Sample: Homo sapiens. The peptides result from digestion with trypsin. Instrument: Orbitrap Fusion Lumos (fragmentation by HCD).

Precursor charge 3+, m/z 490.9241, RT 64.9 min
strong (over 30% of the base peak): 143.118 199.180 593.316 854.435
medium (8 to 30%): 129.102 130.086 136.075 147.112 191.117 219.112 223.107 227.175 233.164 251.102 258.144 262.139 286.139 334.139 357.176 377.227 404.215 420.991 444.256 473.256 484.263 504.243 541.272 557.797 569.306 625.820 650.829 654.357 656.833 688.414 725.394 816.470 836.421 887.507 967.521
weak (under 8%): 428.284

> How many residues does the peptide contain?
A total of 12 residues.

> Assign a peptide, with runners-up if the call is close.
{"(+57.02)-LDAFIEALHQEK": 0.85, "other": 0.15}

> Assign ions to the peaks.
  147.112 y1
  404.215 y3
  541.272 y4
  654.357 y5
  725.394 y6
  854.435 y7
  967.521 y8
  484.263 y8++
  557.797 y9++
  593.316 y10++
  650.829 y11++
  286.139 b2
  357.176 b3
  504.243 b4
  129.102 y1-H2O
  130.086 y1-NH3
  836.421 y7-H2O
  143.118 a1
  258.144 a2
  191.117 internal AF-CO
  219.112 internal AF
  334.139 internal DAF

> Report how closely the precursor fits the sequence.
Expected m/z 490.9244; deviation -0.7 ppm.

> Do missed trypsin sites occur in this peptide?
None.

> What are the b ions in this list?
b2, b3 and b4.